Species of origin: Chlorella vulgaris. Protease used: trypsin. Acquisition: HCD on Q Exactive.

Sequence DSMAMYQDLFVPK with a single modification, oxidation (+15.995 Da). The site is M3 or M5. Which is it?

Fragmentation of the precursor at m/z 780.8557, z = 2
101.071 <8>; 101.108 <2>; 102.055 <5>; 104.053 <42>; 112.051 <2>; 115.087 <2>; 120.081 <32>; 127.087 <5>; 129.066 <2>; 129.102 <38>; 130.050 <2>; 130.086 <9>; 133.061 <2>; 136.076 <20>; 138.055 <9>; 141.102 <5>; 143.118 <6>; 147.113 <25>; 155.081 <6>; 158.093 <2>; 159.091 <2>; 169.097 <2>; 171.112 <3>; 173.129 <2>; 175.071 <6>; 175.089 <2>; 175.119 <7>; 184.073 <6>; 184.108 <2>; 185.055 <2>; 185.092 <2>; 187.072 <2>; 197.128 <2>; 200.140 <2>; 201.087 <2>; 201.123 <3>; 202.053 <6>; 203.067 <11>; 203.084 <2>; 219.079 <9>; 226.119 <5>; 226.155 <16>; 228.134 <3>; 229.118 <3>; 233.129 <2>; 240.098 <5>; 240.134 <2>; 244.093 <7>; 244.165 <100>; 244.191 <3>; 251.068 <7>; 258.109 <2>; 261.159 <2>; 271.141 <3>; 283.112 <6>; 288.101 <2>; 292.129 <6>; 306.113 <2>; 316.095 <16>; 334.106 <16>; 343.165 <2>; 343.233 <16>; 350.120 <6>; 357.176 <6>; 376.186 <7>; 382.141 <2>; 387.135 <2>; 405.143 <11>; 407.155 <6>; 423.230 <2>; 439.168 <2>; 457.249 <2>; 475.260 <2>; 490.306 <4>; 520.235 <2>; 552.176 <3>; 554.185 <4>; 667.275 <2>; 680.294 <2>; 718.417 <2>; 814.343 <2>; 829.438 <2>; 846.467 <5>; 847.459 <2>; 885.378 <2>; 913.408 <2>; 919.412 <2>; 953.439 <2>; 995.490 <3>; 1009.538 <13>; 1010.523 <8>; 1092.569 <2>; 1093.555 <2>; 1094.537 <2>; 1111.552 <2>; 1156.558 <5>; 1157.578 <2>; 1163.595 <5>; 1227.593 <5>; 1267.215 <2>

b3+ at 334.106, b4+ at 405.143 and y9+ at 1156.558 can be explained by M5 but not by M3. Localized to M5: DSMAM[Oxidation]YQDLFVPK.

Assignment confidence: near certain, 99%
Marked peaks: 147.113: y1+; 244.165: y2+; 343.233: y3+; 490.306: y4+; 718.417: y6+; 846.467: y7+; 1009.538: y8+; 1156.558: y9+; 1227.593: y10+; 203.067: b2+; 334.106: b3+; 405.143: b4+; 552.176: b5+; 129.102: y1-H2O+; 130.086: y1-NH3+; 226.155: y2-H2O+; 829.438: y7-NH3+; 1092.569: y9-CH4SO+; 185.055: b2-H2O+; 316.095: b3-H2O+; 387.135: b4-H2O+; 175.071: a2+; 306.113: a3+; 175.089: MA-CO internal; 197.128: VP internal; 201.123: DL-CO internal; 203.084: MA internal; 219.079: SM internal; 229.118: DL internal; 244.093: QD internal; 261.159: LF internal; 292.129: YQ internal; 350.120: MAM[Oxidation] internal; 357.176: QDL internal; 376.186: DLF internal; 382.141: AM[Oxidation]Y internal; 407.155: YQD internal; 439.168: M[Oxidation]YQ internal; 101.071: imm Q; 101.108: imm K; 104.053: imm M; 120.081: imm F; 136.076: imm Y